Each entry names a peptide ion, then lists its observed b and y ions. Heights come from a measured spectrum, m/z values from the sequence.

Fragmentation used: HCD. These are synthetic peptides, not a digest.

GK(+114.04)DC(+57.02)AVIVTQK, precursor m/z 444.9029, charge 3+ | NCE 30
mz:147.113 ab:140 y1
mz:238.147 ab:30 y4^2
mz:275.171 ab:160 y2
mz:288.116 ab:20 b4^2
mz:294.689 ab:70 y5^2
mz:300.167 ab:60 b2
mz:323.634 ab:100 b5^2
mz:373.169 ab:20 b6^2
mz:376.219 ab:690 y3
mz:415.194 ab:80 b3
mz:475.287 ab:810 y4
mz:575.224 ab:130 b4
mz:588.372 ab:1000 y5
mz:646.261 ab:710 b5
mz:687.440 ab:230 y6
mz:745.330 ab:350 b6
mz:758.477 ab:30 y7
mz:858.414 ab:60 b7

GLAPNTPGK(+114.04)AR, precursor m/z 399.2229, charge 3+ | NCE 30
mz:171.113 ab:410 b2
mz:175.119 ab:30 y1
mz:242.150 ab:60 b3
mz:246.156 ab:50 y2
mz:321.688 ab:220 y5^2
mz:372.212 ab:40 y6^2
mz:477.759 ab:190 y8^2
mz:488.294 ab:30 y3
mz:513.278 ab:70 y9^2
mz:545.315 ab:180 y4
mz:642.368 ab:1000 y5
mz:743.416 ab:240 y6
mz:857.459 ab:250 y7
mz:954.512 ab:10 y8

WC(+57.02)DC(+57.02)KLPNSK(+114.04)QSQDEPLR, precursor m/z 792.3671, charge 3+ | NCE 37
mz:175.119 ab:310 y1
mz:385.256 ab:910 y3
mz:462.144 ab:70 b3
mz:514.298 ab:860 y4
mz:629.325 ab:220 y5
mz:756.874 ab:130 y12^2
mz:757.384 ab:290 y6
mz:844.416 ab:1000 y7
mz:863.354 ab:200 b6
mz:972.474 ab:640 y8
mz:1214.612 ab:110 y9
mz:1301.644 ab:160 y10
mz:1415.687 ab:110 y11
mz:1512.740 ab:560 y12

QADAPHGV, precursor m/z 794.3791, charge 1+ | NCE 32
mz:200.103 ab:30 b2
mz:312.167 ab:550 y3
mz:315.130 ab:80 b3
mz:386.167 ab:130 b4
mz:409.219 ab:1000 y4
mz:480.257 ab:400 y5
mz:483.220 ab:50 b5
mz:595.283 ab:100 y6
mz:620.279 ab:130 b6
mz:677.300 ab:180 b7